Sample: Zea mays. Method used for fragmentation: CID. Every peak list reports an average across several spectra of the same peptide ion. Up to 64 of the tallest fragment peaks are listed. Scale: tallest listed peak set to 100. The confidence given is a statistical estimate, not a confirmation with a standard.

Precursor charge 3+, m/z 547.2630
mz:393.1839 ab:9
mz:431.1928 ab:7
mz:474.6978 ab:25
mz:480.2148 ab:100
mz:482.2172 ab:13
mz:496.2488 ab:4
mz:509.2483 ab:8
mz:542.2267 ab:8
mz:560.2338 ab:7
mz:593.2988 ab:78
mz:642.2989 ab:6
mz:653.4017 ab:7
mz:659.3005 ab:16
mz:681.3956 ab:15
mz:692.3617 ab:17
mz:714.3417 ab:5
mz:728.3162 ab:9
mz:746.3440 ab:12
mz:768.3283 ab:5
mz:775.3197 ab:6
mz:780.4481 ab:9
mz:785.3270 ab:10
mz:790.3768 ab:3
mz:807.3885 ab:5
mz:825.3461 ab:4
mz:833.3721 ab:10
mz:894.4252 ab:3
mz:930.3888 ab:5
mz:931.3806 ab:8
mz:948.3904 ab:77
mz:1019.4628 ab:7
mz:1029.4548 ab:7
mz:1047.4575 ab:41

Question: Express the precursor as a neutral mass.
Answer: With 1.00728 as the proton mass, (m/z − 1.00728) × 3 = 1638.767 Da.

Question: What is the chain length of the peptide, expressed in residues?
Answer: It has 15 residues.

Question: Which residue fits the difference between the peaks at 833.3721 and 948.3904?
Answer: The difference is 115.0183, which corresponds to aspartate (D), residue mass 115.0269.

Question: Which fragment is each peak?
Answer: 393.18: y3 | 474.70: b9^2 | 480.21: y4 | 482.22: y9-H2O^2 | 542.23: b5-H2O | 560.23: b5 | 593.30: y5 | 659.30: b6 | 692.36: y6 | 728.32: b7-H2O | 746.34: b7 | 790.38: y7-NH3 | 807.39: y7 | 833.37: b8 | 894.43: y8 | 930.39: b9-H2O | 948.39: b9 | 1019.46: a10 | 1029.45: b10-H2O | 1047.46: b10

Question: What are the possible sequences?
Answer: YGTHTVSSDVISSMR, probability 0.99

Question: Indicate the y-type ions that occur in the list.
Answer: y3, y4, y5, y6, y7 and y8.